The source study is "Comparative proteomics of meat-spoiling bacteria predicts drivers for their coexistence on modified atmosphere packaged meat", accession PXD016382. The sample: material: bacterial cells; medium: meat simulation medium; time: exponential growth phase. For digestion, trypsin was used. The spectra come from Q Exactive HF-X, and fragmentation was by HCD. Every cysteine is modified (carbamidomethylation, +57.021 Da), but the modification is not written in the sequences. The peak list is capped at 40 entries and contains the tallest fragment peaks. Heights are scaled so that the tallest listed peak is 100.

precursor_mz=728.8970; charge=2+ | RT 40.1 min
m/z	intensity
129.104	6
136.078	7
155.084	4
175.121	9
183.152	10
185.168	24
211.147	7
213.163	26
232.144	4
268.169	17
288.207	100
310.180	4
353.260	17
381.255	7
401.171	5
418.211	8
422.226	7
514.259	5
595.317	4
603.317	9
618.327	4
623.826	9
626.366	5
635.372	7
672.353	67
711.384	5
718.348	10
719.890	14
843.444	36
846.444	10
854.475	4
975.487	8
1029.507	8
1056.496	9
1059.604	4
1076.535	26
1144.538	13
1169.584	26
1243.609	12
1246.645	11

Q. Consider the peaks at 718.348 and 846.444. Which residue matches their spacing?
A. The separation is 128.096, consistent with lysine (K) at residue mass 128.095.

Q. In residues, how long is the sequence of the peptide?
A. It contains 13 residues.

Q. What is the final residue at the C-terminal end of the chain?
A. Arginine, symbol R.

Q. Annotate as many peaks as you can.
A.
- internal PG, 155.084
- y1, 175.121
- a2, 183.152
- b2, 211.147
- b3, 268.169
- y2, 288.207
- a4, 353.260
- b4, 381.255
- y10^2, 595.317
- y5, 603.317
- y11^2, 623.826
- y12^2, 672.353
- y6, 718.348
- parent-18^2, 719.890
- y7, 846.444
- b8, 854.475
- y8, 975.487
- y9, 1076.535
- b11, 1169.584
- y11, 1246.645

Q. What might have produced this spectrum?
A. LPGITEKDAEDIR
Conf.: 0.99